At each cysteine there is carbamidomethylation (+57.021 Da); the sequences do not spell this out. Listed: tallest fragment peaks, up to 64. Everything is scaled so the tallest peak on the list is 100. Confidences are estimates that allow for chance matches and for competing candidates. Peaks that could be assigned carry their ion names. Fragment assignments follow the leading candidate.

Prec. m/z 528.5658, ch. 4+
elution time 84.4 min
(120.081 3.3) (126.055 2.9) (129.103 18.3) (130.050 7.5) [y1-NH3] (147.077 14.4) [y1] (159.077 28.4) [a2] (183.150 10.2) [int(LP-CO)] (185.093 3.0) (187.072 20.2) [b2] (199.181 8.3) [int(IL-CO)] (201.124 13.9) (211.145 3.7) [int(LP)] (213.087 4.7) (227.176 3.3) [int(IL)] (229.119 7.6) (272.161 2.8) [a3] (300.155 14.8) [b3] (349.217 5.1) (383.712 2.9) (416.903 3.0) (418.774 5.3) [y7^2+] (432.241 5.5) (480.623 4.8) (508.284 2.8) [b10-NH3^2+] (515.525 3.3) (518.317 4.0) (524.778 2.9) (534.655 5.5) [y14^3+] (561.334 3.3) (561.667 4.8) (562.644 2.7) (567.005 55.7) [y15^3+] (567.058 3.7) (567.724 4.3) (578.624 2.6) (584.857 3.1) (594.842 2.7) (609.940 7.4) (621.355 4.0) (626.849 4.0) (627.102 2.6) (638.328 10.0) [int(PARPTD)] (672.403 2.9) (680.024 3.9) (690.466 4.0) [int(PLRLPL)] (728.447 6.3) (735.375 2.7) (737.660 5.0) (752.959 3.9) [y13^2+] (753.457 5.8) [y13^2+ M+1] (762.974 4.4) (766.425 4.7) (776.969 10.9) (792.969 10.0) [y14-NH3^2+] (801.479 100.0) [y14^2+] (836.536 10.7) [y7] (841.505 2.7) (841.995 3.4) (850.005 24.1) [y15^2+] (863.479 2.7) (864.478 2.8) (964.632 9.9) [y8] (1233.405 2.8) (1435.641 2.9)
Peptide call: DAILPPARPTDKPLRLPLQ, 90%
Modifications: none; Molecular formula: C96H163N27O26; Intensity explained: 66%; Bond coverage: 8 of 18

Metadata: The sample under study is from Trichoplusia ni. Human UBR4/KCMF1/CALM1 E4 ubiquitin ligase complexes (wild type and deletions of the KCMF1 ZZ-DZB domain, the UBR4 BS2 domain or the UBR4 UBL domain) were purified from insect cells. LC-MS identified insect proteins that copurify with the complexes, looking for proteins lost on domain deletion. Digests with three proteases were used to map the native N-termini of the copurified proteins. Each run is a combined search result covering several complex variants. Sample details: strain: High Five cells; material: purified recombinant human UBR4/KCMF1/CALM1 complex with copurified insect proteins; extract: HisTrap affinity and size-exclusion purification. Enzymatic digestion was performed using Asp-N. Spectra from Orbitrap Exploris 480, fragmentation method HCD.